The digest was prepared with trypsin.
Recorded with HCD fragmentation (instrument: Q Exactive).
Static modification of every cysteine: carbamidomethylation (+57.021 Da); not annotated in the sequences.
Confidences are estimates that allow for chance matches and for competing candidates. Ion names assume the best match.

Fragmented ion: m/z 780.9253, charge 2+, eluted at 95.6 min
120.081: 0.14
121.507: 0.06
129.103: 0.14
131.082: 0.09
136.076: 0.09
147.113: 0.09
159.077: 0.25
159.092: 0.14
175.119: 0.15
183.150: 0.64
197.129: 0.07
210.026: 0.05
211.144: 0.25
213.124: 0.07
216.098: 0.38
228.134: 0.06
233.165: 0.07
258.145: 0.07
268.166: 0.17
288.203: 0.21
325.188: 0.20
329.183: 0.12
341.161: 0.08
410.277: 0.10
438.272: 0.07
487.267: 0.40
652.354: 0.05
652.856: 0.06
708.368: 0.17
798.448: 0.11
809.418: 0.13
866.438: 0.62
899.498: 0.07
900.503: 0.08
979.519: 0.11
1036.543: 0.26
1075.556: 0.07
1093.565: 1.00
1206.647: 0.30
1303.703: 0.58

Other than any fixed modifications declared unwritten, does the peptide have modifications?
No.

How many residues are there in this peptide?
16 residues in total.

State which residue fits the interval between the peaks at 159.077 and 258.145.
The gap amounts to 99.068; the matching residue is valine (V) at residue mass 99.068.

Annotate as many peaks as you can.
1093.565 y(11)+
183.150 internal PL-CO
866.438 y(8)+
1303.703 y(13)+
216.098 internal GTG
1206.647 y(12)+
1036.543 y(10)+
159.077 b(2)+
211.144 internal PL
288.203 y(2)+
325.188 internal PLGG
268.166 internal AVP
708.368 y(6)+
175.119 y(1)+
120.081 imm. F
809.418 y(7)+
329.183 internal GLGT
979.519 y(9)+
131.082 a(2)+
258.145 b(3)+
438.272 internal PLGGL
1075.556 y(11)-H2O+
197.129 internal VP
228.134 internal LGG
652.856 y(13)++ iso1
652.354 y(13)++

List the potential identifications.
SAVPLGGLGTGSFELR - 0.99

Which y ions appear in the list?
y1, y2, y6, y7, y8, y9, y10, y11, y12 and y13.

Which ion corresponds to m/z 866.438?
The ion observed at m/z 866.438 is y(8)+. It represents the last 8 residues (GTGSFELR), charge 1+.

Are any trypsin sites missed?
No.

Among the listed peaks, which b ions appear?
b2 and b3.